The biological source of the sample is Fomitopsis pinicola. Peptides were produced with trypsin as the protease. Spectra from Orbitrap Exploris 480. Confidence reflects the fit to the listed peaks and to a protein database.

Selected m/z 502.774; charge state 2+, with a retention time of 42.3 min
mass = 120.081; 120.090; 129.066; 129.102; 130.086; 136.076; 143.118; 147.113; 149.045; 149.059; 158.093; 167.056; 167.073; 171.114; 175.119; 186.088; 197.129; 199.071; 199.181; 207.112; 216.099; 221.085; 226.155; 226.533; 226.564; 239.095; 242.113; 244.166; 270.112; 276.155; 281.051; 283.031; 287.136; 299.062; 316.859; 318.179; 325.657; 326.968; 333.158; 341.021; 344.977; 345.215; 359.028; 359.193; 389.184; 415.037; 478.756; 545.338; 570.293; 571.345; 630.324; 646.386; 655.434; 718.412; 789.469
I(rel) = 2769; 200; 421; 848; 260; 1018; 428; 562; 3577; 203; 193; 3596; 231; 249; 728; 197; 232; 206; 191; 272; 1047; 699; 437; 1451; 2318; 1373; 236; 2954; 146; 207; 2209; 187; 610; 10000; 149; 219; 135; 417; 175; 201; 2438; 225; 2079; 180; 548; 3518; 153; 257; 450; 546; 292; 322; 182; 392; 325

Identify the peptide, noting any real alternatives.
1. TNAFVIDPK: 99%

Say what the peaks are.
[(120.081, "immonium F"), (129.102, "y1-H2O+"), (130.086, "y1-NH3+"), (147.113, "y1+"), (199.071, "b2-NH3+"), (216.099, "b2+"), (226.155, "y2-H2O+"), (244.166, "y2+"), (270.112, "b3-NH3+"), (287.136, "b3+"), (359.193, "y3+"), (571.345, "y5+"), (718.412, "y6+")]

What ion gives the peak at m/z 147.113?
m/z 147.113 is assigned as y1+, that is, the last residue (K), charge 1+.

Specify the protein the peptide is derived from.
Aminopeptidase (FOMPIDRAFT_1169421, S8DMV1, Fomitopsis schrenkii), residues 307 to 315.

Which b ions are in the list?
b2 and b3.